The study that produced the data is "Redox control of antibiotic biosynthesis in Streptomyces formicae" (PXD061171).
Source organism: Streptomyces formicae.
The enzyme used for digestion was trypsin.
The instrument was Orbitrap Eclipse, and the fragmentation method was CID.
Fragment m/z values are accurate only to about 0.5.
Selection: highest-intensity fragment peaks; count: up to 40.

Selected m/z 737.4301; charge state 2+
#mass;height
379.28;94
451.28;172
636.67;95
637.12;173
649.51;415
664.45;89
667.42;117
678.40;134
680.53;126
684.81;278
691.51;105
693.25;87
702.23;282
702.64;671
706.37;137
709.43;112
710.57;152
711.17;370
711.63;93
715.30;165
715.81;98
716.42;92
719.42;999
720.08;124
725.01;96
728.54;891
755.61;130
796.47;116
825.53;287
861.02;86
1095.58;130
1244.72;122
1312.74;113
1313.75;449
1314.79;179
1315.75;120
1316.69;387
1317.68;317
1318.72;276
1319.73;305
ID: [+304.2071]-GASGTFPTK[+304.2071]
P(correct): 0.90
Chemical formula: C54[13C]14H110N12[15N]4O19; Calculated monoisotopic mass: 1472.8484 Da; Explained intensity: 23%; Bond coverage: 3 of 8; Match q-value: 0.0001; Protein match: Putative secreted protein (KY5_2989, A0A291Q938); Organism: Streptomyces formicae; Measured neutral mass: 1472.846 Da
Matched peaks: [(451.28, "y1"), (649.51, "y3"), (796.47, "y4"), (678.40, "b5"), (825.53, "b6"), (1095.58, "y8-NH3"), (728.54, "precursor-H2O++")]